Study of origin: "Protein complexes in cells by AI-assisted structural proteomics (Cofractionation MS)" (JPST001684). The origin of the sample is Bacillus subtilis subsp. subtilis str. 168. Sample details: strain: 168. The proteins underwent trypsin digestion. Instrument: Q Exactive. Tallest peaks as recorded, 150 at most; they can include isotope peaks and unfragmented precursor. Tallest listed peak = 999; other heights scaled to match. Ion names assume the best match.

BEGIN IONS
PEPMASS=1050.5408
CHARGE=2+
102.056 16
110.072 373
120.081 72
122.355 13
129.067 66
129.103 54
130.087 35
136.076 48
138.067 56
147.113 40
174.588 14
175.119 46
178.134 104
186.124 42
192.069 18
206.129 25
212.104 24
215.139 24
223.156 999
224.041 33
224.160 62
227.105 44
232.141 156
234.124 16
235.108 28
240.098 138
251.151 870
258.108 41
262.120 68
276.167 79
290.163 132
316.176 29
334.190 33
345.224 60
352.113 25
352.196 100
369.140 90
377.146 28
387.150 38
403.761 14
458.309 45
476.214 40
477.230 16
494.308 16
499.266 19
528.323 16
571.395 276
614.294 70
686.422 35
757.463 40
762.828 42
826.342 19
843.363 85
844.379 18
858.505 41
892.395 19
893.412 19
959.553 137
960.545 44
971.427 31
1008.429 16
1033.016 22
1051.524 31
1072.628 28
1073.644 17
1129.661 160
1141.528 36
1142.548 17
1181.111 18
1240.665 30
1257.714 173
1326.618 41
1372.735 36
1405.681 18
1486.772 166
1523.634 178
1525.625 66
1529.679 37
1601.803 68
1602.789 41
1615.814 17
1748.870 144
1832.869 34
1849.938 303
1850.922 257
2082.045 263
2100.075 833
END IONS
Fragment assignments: 175.119 y1 +R, 232.141 y2 +G, 345.224 y3 +I, 458.309 y4 +L, 571.395 y5 +L, 686.422 y6 +D, 757.463 y7 +A, 858.505 y8 +T, 959.553 y9 +T, 1072.628 y10 +I, 1129.661 y11 +G, 1257.714 y12 +Q, 1372.735 y13 +D, 1486.772 y14 +N, 1601.803 y15 +D, 1748.870 y16 +F, 1849.938 y17 +T, 251.151 b2 +HI, 352.196 b3 +T, 499.266 b4 +F, 614.294 b5 +D, 843.363 b7 +ND, 971.427 b8 +Q, 1141.528 b10 +GI, 1529.679 b14, 334.190 b3-H2O, 826.342 b7-NH3, 1326.618 b12-NH3, 223.156 a2, 2100.075 prec, 215.139 internal-IT, 377.146 internal-FDN, 110.072 Imm-H, 120.081 Imm-F, 224.160 a2 13C
Proposed sequence: HITFDNDQGITTADLLIGR
Confidence: secure
Alternative assignments: -
Mods: none
Calculated mass: 2099.0647 Da
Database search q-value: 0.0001
Source protein: Uncharacterized protein YwrF (ywrF, O05220)
Location: 140-158
Taxon: Bacillus subtilis
Observed mass: 2099.067 Da